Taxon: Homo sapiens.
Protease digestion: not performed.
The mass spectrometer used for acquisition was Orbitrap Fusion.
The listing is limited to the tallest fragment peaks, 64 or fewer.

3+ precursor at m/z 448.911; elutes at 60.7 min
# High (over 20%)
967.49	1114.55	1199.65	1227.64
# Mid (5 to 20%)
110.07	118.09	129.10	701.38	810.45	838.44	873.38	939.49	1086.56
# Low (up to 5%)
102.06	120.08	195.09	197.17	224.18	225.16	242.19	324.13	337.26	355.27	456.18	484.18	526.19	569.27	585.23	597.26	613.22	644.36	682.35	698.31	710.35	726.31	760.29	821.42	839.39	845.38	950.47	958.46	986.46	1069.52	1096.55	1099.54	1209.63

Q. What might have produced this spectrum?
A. {"KLISSDGHEFIV": "99%"}

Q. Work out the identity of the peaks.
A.
y1	118.09
b2	242.19
b3	355.27
b6	644.36
b7	701.38
b8	838.44
b9	967.49
b10	1114.55
b11	1227.64
b2-H2O	224.18
b2-NH3	225.16
b3-H2O	337.26
b8-NH3	821.42
b9-NH3	950.47
b10-H2O	1096.55
b11-H2O	1209.63
a8	810.45
a9	939.49
a10	1086.56
a11	1199.65
int GH	195.09
int GHE	324.13
Imm-E	102.06
Imm-H	110.07
Imm-F	120.08

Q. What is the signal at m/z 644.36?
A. m/z 644.36 is b6: the first 6 residues (KLISSD), charge 1+.

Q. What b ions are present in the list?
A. b2, b3, b6, b7, b8, b9, b10 and b11.